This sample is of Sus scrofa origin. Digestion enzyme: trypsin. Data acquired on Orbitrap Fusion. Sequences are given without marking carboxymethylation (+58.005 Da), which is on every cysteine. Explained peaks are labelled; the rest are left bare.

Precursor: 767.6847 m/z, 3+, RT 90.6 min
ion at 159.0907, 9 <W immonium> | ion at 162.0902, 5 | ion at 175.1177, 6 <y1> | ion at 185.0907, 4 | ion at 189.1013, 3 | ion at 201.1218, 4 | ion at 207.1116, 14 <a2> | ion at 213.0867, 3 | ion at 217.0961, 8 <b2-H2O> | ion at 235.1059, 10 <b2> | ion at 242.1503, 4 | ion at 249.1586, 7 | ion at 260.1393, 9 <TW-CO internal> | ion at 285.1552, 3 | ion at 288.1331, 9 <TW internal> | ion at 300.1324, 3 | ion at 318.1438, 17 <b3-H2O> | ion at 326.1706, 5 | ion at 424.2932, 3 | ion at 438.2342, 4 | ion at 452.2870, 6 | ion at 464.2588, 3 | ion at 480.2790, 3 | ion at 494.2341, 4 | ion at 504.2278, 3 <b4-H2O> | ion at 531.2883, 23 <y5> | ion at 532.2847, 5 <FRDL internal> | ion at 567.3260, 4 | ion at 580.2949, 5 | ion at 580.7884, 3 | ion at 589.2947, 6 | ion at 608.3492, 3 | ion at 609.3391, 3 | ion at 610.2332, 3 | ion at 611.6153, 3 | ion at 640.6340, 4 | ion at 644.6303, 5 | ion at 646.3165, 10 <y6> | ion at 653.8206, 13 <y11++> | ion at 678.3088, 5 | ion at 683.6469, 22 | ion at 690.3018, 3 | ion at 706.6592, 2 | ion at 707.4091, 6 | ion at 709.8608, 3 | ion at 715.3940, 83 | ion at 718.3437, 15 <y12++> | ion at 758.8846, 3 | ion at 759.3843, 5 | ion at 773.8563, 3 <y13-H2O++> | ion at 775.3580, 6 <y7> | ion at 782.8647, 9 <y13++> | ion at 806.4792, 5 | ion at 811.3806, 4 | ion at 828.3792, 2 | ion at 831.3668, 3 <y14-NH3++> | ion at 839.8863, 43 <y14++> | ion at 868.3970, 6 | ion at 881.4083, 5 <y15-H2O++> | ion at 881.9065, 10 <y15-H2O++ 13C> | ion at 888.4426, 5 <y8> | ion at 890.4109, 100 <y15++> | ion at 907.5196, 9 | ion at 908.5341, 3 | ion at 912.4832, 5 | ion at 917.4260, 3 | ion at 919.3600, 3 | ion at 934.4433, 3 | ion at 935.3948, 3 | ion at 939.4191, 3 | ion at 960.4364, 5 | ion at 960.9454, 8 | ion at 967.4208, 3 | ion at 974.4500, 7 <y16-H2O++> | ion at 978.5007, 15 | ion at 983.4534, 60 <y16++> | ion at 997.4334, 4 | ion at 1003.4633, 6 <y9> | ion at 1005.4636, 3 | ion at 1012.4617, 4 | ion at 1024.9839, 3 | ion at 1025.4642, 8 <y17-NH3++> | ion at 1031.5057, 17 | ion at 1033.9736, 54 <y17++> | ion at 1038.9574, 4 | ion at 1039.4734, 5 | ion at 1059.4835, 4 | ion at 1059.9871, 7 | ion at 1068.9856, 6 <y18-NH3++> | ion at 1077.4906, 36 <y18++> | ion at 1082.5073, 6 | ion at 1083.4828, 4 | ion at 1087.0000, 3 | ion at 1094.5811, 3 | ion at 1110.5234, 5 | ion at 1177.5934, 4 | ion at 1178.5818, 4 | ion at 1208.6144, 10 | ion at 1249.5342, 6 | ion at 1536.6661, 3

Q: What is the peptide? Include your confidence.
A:
  FSTWTNEEFRDLEDGGLER (confident, 99%)